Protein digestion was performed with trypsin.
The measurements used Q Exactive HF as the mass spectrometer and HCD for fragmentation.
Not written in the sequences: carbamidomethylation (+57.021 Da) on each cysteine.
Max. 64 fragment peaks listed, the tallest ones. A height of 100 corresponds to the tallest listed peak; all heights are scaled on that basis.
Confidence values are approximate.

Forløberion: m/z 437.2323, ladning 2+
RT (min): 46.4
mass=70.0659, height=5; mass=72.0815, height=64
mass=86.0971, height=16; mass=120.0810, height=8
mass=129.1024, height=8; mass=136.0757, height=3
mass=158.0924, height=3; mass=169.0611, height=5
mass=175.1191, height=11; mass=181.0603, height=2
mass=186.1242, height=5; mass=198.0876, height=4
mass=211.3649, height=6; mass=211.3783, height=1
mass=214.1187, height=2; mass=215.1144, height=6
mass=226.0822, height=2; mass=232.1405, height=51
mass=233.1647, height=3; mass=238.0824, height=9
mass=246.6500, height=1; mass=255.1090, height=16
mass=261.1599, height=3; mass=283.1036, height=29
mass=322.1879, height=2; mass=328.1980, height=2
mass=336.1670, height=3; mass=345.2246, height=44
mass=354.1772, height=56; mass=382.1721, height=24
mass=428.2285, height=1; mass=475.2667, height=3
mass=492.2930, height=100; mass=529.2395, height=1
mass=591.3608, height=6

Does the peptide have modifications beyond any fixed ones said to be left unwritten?
Yes: cyclisation to pyroglutamate on the N-terminus.

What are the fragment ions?
175.12,y1 +R
232.14,y2 +G
345.22,y3 +L
492.29,y4 +F
246.65,y4++
591.36,y5 +V
169.06,b2 +[-17.0265]-QG
226.08,b3 +G
283.10,b4 +G
382.17,b5 +V
529.24,b6 +F
158.09,y1-NH3
215.11,y2-NH3
328.20,y3-NH3
475.27,y4-NH3
198.09,a3
255.11,a4
354.18,a5
428.23,p-H2O++
214.12,internal GGV
233.16,internal FL-CO
261.16,internal FL
72.08,immonium V
86.10,immonium L/I
120.08,immonium F

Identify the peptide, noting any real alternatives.
* [-17.0265]-QGGGVFLGR (very high)

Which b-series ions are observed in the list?
b2, b3, b4, b5 and b6.

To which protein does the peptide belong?
ATP-dependent zinc metalloprotease FtsH 3 (ftsH3, P72991), residues 533 to 541.

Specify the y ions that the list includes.
y1, y2, y3, y4 and y5.

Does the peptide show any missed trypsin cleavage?
No missed sites.